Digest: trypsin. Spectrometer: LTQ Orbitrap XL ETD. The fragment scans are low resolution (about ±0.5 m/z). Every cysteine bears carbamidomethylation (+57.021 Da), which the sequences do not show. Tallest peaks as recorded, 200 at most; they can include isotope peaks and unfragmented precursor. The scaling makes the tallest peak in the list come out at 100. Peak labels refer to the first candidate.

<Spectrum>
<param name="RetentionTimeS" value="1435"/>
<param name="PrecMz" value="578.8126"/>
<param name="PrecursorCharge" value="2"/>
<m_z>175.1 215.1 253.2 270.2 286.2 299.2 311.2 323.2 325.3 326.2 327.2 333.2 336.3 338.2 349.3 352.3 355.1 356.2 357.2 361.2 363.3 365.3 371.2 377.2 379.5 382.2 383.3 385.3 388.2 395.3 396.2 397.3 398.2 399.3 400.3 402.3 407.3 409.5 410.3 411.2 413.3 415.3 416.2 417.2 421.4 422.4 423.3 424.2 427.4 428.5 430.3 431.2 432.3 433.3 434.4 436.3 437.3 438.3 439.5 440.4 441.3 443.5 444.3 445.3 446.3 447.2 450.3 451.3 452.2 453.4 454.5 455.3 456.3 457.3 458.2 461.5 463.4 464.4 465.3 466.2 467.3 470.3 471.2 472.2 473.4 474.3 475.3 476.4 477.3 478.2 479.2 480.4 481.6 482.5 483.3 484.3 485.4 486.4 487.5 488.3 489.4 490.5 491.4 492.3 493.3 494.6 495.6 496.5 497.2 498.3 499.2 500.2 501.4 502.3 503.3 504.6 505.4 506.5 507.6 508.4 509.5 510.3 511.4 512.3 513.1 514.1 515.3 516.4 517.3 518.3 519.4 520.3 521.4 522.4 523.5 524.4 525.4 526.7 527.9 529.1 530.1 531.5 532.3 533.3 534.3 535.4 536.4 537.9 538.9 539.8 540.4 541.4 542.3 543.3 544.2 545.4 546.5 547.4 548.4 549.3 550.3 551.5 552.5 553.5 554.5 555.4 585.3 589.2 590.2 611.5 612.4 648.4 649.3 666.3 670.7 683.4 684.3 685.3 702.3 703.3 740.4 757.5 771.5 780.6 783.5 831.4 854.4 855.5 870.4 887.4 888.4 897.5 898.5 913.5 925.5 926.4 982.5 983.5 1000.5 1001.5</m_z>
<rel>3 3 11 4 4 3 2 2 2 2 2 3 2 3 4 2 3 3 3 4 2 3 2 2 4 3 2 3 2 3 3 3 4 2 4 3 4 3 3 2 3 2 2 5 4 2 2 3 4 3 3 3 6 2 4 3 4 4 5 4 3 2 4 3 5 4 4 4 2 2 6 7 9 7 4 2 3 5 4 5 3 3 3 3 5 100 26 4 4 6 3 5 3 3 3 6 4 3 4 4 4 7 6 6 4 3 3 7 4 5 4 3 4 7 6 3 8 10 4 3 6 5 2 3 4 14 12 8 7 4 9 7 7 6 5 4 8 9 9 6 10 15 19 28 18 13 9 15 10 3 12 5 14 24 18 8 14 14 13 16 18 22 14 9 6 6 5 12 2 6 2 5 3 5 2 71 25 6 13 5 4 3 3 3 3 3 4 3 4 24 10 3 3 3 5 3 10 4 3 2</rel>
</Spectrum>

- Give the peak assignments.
  175.1 → y1 +R
474.3 → y5
589.2 → y6 +D
702.3 → y7 +L
887.4 → y9 +GQ
270.2 → b2 +LR
455.3 → b4 +GQ
683.4 → b6 +LD
740.4 → b7 +G
854.4 → b8 +N
925.5 → b9 +A
982.5 → b10 +G
456.3 → y5-H2O
253.2 → b2-NH3
437.3 → b4-H2O
438.3 → b4-NH3
550.3 → b5-H2O
299.2 → a3
475.3 → y5 isotope
590.2 → y6 isotope
703.3 → y7 isotope
888.4 → y9 isotope
926.4 → b9 isotope
983.5 → b10 isotope

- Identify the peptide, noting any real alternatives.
  LRGQLDGNAGR (prob. 99%)

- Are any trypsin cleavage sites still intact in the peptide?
  Number missed: 1, directly after R2.

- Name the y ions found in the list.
  y1, y5, y6, y7 and y9.

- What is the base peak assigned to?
  m/z: 474.3 | Ion: y5 | Description: the last 5 residues (GNAGR), charge 1+

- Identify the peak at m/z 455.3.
  The peak at m/z 455.3 is b4: the first 4 residues (LRGQ), charge 1+.